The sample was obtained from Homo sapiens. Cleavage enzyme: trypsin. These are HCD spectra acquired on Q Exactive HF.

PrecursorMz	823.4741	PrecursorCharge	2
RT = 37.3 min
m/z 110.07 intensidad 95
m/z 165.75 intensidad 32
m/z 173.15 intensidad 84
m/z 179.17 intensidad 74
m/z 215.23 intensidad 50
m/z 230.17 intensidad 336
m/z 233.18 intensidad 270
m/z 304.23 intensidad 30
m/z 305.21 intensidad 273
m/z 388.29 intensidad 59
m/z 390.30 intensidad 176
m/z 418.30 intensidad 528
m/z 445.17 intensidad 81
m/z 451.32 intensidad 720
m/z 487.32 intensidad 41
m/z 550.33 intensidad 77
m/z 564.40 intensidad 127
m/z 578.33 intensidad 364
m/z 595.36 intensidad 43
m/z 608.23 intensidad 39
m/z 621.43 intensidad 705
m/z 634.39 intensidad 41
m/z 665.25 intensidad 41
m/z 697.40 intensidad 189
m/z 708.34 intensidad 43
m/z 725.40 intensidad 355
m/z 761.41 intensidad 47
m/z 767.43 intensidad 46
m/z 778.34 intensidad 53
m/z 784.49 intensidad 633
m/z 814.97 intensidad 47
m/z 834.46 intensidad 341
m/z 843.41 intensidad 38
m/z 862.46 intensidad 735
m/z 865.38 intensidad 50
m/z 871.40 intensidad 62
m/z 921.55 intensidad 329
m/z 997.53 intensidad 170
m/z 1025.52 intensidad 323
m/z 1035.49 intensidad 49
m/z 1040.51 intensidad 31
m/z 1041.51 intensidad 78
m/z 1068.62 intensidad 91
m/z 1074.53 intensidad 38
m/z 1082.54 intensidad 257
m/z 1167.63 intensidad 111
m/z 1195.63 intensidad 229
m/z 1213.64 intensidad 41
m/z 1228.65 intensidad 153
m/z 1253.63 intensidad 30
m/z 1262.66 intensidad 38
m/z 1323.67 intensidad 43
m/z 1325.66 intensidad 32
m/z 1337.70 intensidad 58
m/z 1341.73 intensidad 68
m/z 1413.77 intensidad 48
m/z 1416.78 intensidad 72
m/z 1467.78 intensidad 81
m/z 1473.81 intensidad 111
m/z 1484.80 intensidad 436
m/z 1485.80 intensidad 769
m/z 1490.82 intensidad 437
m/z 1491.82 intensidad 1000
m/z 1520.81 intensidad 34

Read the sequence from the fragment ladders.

The neutral mass of the precursor (m/z 823.4741, 2+) is 1644.934 Da.

y series read C-terminus first; origin at water plus a proton (19.018):
y1 451.32: +432.30 = K(+304.21)
y2 564.40: +113.08 = L/I
y3 621.43: +57.03 = G
y4 784.49: +163.06 = Y
y5 921.55: +137.06 = H
y6 1068.62: +147.07 = F
y7 1228.65: +160.03 = C(+57.02)
From the end of the y ladder to the whole peptide (MH+): 417.29 = L/I with the terminal +304.21

From the N-terminus, the b series, with one proton (1.007) as its origin:
b1 418.30: +417.29 = L/I with the terminal +304.21
b2 578.33: +160.03 = C(+57.02)
b3 725.40: +147.07 = F
b4 862.46: +137.06 = H
b5 1025.52: +163.06 = Y
b6 1082.54: +57.02 = G
b7 1195.63: +113.09 = L/I
What remains between the final b ion and the whole peptide (MH+, less water)? 432.30 = K(+304.21)

The peptide [TMTpro]-LC[Carbamidomethyl]FHYGIK[TMTpro] is the match, with a theoretical mass of 1644.931 Da. These steps cannot tell L from I.

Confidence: 0.99
Fragment ions:
110.07  immonium H
305.21  intact tag
390.30  a1
418.30  b1
445.17  int C[Carbamidomethyl]FH
451.32  y1
550.33  a2
564.40  y2
578.33  b2
608.23  int C[Carbamidomethyl]FHY
621.43  y3
697.40  a3
725.40  b3
784.49  y4
834.46  a4
862.46  b4
921.55  y5
997.53  a5
1025.52  b5
1068.62  y6
1082.54  b6
1167.63  a7
1195.63  b7
1228.65  y7